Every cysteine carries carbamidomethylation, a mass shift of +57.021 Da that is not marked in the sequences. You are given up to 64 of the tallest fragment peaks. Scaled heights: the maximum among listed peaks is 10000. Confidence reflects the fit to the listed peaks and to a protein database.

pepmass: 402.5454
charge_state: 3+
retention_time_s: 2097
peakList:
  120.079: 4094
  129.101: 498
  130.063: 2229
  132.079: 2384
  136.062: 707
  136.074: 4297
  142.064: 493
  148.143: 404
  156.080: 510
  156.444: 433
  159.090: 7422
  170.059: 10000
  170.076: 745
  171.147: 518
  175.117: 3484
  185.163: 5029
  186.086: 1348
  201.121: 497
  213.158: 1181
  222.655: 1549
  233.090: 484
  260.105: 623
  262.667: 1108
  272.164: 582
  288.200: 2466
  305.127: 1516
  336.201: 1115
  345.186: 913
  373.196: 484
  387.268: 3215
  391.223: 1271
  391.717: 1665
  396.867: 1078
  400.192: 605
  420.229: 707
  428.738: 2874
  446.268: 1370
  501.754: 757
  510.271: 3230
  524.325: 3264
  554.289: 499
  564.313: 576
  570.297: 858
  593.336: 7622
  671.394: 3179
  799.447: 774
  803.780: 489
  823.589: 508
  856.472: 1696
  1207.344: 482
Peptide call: WYGQFHVLR
Estimated probability: 99%
Modified residues: none | Theoretical neutral mass: 1204.6142 Da | Explained intensity: 58% | Bonds covered: 8 of 8 | Observed mass: 1204.614 Da
Labelled peaks:
120.079 → immonium F
136.074 → immonium Y
159.090 → immonium W
175.117 → y(1)
185.163 → VL-CO internal
186.086 → GQ internal
213.158 → VL internal
262.667 → y(4)^2+
288.200 → y(2)
336.201 → y(5)^2+
387.268 → y(3)
391.717 → y(6)-NH3^2+
396.867 → prec-NH3^3+
420.229 → y(7)-NH3^2+
428.738 → y(7)^2+
501.754 → y(8)-NH3^2+
510.271 → y(8)^2+
524.325 → y(4)
671.394 → y(5)
799.447 → y(6)
856.472 → y(7)

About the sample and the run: The peptides come from proteins digested with trypsin. The peptide ions were fragmented by HCD; the mass spectrometer was Orbitrap Exploris 480.